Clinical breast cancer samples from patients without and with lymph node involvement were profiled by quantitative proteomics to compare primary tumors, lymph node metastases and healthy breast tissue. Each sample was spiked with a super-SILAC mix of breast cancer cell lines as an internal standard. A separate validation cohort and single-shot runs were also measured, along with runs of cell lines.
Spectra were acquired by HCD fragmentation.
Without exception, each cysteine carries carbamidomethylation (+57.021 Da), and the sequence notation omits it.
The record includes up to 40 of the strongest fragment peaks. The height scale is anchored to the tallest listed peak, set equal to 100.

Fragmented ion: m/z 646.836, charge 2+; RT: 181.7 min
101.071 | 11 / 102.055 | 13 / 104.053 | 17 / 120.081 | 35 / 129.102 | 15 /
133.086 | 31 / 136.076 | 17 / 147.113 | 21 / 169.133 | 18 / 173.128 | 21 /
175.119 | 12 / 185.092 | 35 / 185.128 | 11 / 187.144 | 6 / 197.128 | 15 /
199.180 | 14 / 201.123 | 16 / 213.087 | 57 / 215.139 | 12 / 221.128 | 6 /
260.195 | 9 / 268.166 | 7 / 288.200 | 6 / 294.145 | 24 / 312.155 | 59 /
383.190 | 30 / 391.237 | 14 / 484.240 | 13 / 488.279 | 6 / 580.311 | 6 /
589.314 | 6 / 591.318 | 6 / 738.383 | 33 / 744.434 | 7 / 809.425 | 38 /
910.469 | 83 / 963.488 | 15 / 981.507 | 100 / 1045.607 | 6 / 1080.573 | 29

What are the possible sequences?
{"DPVATAFAEMLK": "confident, 99%"}

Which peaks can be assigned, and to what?
147.113 = y1, 260.195 = y2, 391.237 = y3, 591.318 = y5, 738.383 = y6, 809.425 = y7, 910.469 = y8, 981.507 = y9, 1080.573 = y10, 589.314 = y11 2+, 213.087 = b2, 312.155 = b3, 383.190 = b4, 484.240 = b5, 129.102 = y1-H2O, 963.488 = y9-H2O, 580.311 = y11-H2O 2+, 294.145 = b3-H2O, 185.092 = a2, 169.133 = int. PV-CO, 197.128 = int. PV, 268.166 = int. PVA, 102.055 = imm(E), 104.053 = imm(M), 120.081 = imm(F)

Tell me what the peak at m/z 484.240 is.
The ion observed at m/z 484.240 is b5. It represents the first 5 residues (DPVAT), charge 1+.

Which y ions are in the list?
y1, y2, y3, y5, y6, y7, y8, y9, y10 and y11.

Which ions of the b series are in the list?
b2, b3, b4 and b5.

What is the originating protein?
Tropomodulin-3 (TMOD3, Q9NYL9), residues 241 to 252.